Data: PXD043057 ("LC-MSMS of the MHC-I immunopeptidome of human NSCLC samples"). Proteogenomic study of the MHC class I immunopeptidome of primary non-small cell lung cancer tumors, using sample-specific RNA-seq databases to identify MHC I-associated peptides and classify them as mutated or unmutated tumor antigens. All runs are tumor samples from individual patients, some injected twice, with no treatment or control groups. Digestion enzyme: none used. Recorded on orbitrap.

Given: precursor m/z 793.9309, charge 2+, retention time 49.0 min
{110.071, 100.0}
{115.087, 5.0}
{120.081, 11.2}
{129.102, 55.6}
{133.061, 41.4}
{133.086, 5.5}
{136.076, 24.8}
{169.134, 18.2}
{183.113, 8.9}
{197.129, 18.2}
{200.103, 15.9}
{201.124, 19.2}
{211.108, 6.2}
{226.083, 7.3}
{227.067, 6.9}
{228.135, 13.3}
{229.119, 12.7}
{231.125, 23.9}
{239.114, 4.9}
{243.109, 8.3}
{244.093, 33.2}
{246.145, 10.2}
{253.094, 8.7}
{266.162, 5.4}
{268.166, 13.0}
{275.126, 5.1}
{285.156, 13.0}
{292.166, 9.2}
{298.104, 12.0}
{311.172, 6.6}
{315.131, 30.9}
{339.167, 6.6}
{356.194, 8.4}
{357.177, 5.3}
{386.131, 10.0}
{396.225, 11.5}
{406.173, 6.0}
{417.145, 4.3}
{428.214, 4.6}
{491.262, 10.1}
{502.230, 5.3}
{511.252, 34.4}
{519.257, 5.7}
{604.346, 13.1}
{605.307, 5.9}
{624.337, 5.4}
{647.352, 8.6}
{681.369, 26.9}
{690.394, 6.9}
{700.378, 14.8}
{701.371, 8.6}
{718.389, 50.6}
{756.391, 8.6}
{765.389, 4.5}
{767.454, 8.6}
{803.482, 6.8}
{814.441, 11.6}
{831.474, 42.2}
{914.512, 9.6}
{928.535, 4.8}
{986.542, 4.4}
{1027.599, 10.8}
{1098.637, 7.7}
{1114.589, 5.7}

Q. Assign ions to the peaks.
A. 718.389 [b7]; 831.474 [b8]; 133.061 [y1]; 511.252 [internal PVAQD]; 315.131 [internal AQD]; 136.076 [Imm-Y]; 700.378 [b7-H2O]; 228.135 [b2]; 268.166 [internal PVA]; 285.156 [b3]; 229.119 [y2-NH3]; 814.441 [b8-NH3]; 396.225 [internal PVAQ]; 1027.599 [b10]; 246.145 [y2]; 491.262 [a5]; 756.391 [y7]; 647.352 [b6]; 356.194 [b4]; 243.109 [internal NGA]; 1098.637 [b11]; 690.394 [a7]; 803.482 [a8]; 339.167 [b4-NH3]; 211.108 [b2-NH3]; 406.173 [internal NGAY]; 519.257 [b5]; 624.337 [internal PVAQDL]; 502.230 [b5-NH3]; 357.177 [internal QDL]; 928.535 [b9]; 428.214 [internal AQDL]

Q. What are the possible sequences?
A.
1. LNGAYKAIPVAQDLN, probability 0.99

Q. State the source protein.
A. Osteopontin (SPP1, P10451), residues 198 to 212.

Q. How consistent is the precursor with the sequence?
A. Theoretical m/z 793.9305; mass error +0.5 ppm.

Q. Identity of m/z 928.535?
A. m/z 928.535 = b9; the first 9 residues (LNGAYKAIP), charge 1+.